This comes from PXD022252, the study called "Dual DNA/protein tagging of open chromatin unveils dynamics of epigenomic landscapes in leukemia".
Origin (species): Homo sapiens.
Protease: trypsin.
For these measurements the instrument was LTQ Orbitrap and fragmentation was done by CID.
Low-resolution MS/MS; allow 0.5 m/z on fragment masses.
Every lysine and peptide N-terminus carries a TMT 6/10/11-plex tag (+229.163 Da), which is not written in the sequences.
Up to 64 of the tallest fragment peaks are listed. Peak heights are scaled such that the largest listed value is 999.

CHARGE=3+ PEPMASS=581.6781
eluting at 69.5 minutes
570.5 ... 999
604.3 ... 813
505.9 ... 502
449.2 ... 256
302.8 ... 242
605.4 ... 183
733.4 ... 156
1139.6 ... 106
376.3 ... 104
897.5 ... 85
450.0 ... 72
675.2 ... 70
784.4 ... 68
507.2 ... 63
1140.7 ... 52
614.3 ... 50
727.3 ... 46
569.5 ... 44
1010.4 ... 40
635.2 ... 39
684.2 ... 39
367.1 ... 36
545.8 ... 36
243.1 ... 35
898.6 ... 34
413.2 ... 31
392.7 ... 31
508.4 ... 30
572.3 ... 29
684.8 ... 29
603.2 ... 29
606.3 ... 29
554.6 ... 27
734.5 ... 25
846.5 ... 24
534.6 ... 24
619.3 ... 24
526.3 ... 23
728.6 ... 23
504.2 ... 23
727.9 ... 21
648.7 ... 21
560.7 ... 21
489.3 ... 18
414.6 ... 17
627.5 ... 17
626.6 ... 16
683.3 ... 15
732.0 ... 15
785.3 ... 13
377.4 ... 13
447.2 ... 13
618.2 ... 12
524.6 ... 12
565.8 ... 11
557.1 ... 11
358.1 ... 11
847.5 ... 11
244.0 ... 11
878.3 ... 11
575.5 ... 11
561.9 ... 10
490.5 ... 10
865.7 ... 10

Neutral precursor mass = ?
A neutral mass of 1742.012 Da follows from (m/z − 1.00728) × 3.

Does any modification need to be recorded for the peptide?
No.

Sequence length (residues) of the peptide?
12 residues long.

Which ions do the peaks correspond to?
ion	m/z
y1 +K	376.3
y2 +M	507.2
y3 +P	604.3
y3²⁺	302.8
y4 +E	733.4
y4²⁺	367.1
y5 +L	846.5
b4	614.3
b5 +I	727.3
b6 +G	784.4
b6²⁺	392.7
b7 +L	897.5
b7²⁺	449.2
b8 +L	1010.4
b8²⁺	505.9
b9 +E	1139.6
b9²⁺	570.5
y1 isotope	377.4
y3 isotope	605.4
y4 isotope	734.5
b6 isotope	785.3
y5 isotope	847.5
b7 isotope	898.6
b9 isotope	1140.7

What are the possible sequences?
NNGVIGLLEPMK
Confidence: very strong
Other possibilities: none close

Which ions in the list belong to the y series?
y1, y2, y3, y4 and y5.

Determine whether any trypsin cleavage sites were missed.
The peptide contains none.